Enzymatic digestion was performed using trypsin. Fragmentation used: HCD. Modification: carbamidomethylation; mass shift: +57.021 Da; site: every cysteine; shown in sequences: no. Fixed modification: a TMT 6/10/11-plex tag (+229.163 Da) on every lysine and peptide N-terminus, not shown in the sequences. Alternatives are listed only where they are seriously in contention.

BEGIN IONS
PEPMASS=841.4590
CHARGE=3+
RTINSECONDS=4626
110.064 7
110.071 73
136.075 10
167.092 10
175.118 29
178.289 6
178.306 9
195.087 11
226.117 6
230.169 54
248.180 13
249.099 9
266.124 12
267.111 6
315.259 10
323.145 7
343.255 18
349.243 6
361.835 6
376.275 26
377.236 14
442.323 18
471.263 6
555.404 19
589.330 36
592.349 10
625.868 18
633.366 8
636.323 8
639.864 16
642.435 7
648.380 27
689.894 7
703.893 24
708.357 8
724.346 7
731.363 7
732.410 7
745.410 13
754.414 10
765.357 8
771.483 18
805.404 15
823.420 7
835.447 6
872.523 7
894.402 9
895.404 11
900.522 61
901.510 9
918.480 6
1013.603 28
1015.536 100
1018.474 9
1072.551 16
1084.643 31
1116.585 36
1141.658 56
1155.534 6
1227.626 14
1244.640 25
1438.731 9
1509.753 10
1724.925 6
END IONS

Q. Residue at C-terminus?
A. Arginine, written R.

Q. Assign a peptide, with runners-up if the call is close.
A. IVLSEELAGHQTPITDIATER
P(correct): 0.99

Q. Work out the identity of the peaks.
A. 110.071: Imm-H | 167.092: int. GH-28 | 175.118: y1 | 195.087: int. GH | 230.169: intact tag | 266.124: int. HQ | 315.259: a1 | 323.145: int. GHQ | 343.255: b1 | 442.323: b2 | 555.404: b3 | 589.330: y5 | 639.864: b10^2 | 642.435: b4 | 703.893: b11^2 | 745.410: b12-18^2 | 754.414: b12^2 | 771.483: b5 | 805.404: y7 | 835.447: precursor-18^3 | 872.523: a6 | 900.522: b6 | 901.510: b15-17^2 | 918.480: y8 | 1013.603: b7 | 1015.536: y9 | 1084.643: b8 | 1116.585: y10 | 1141.658: b9 | 1227.626: y11-17 | 1244.640: y11 | 1438.731: y13 | 1509.753: y14

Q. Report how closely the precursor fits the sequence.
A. Error -1.5 ppm vs. calculated m/z 841.4603.

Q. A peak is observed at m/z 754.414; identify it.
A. m/z 754.414 corresponds to b12^2, i.e. the first 12 residues (IVLSEELAGHQT), charge 2+.

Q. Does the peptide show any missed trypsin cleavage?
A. It has none.

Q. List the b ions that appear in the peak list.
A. b1, b2, b3, b4, b5, b6, b7, b8, b9, b10, b11 and b12.